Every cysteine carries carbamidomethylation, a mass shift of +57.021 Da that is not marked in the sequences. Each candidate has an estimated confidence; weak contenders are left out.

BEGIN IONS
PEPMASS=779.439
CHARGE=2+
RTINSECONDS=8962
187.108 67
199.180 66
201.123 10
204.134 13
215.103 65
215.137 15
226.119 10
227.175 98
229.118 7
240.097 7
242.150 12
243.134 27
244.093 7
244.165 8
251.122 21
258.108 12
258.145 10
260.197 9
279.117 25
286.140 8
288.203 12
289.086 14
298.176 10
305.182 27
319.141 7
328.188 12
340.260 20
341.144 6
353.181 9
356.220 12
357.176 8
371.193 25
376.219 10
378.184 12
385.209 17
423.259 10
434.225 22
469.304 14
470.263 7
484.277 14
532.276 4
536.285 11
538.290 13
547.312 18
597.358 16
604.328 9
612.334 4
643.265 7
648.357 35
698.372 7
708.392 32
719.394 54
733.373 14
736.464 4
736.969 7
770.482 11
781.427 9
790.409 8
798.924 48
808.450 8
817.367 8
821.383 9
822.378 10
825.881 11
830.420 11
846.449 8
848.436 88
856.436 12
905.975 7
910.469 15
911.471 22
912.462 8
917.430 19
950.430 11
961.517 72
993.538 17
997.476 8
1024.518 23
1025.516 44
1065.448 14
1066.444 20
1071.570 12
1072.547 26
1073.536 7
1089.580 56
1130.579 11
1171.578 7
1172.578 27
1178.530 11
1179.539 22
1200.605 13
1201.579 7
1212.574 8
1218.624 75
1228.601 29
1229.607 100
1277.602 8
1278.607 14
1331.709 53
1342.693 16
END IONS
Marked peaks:
227.175	b2
848.436	y8
1218.624	y11
961.517	y9
187.108	y2-NH3
199.180	a2
1089.580	y10
719.394	y7
1331.709	y12
648.357	y6
305.182	y3
243.134	int LQ[Deamidated]
1072.547	y10-NH3
371.193	int LQ[Deamidated]Q
434.225	y4
340.260	b3
547.312	y5
597.358	b5
215.137	int TL
484.277	int LLQ[Deamidated]Q
469.304	b4
1200.605	y11-H2O
204.134	y2
242.150	int QL
356.220	int LLQ[Deamidated]
258.108	int Q[Deamidated]Q
1071.570	y10-H2O
536.285	y10-H2O^2
830.420	y8-H2O
Candidate: LLLQ[Deamidated]QLEATLETGK
P(correct): 0.99
Mods: deamidation on Q4
Calculated monoisotopic mass: 1556.8661 Da
Share of listed intensity explained: 49%
Cleavages seen: 11 of 13
Species: Homo sapiens
Measured neutral mass: 1556.863 Da
Order not shown by the fragments: G13-K14
Likely co-fragmented peptide: DVIGFNMAGLDYLK [z=2] - b2 215.103, y2 260.197, b3 328.188, b4 385.209, y3 423.259, b5 532.276, y4 538.290, y6 708.392, y8 910.469, y9 1024.518, y10 1171.578, y11 1228.601

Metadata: Species of origin: Homo sapiens. Conditions of this sample: run type: fraction series; material: cell lysate tryptic digest; method: 2D SCX-RP UHPLC-MS/MS, long gradients; fraction: SCX 10 mM salt step. Peptides were produced with trypsin as the protease. The spectra were recorded with HCD fragmentation.